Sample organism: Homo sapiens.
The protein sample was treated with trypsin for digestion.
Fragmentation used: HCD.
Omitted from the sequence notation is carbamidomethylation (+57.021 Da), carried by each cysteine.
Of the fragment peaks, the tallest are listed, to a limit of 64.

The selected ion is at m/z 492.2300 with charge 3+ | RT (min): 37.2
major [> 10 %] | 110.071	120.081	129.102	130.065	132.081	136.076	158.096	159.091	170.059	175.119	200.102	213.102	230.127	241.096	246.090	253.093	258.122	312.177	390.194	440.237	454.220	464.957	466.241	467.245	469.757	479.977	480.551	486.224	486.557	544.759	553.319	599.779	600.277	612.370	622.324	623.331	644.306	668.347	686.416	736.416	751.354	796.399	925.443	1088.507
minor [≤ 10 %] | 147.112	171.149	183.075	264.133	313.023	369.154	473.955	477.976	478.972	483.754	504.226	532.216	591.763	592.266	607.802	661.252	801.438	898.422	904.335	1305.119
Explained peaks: immonium W = 159.09; y3 = 440.24; y9-NH3 2+ = 600.28; y1 = 175.12; y5 = 668.35; y2 = 312.18; y4 = 553.32; y6 = 796.40; y10 2+ = 644.31; parent-NH3 3+ isotope = 486.56; immonium Y = 136.08; y8 2+ = 544.76; y9-H2O 2+ = 599.78; immonium H = 110.07; y7 = 925.44; y8 = 1088.51; int(AQ) = 200.10; a2 = 230.13; parent-NH3 3+ = 486.22; b2 = 258.12; y6-NH3 2+ = 390.19; y7-H2O 2+ = 454.22; b4-NH3 = 532.22; b3-NH3 = 369.15; b5-NH3 = 661.25; b7-NH3 = 904.34
ID: WAQYEQDLQHR via the M+1 peak
Est. probability: 90%
Modifications: none | Chemical formula: C65H92N20O20 | Monoisotopic mass: 1472.6797 Da | Intensity explained: 59% | Cleavages seen: 10 of 10 | Observed mass: 1473.668 Da (M+1 peak) | Order not shown by the fragments: none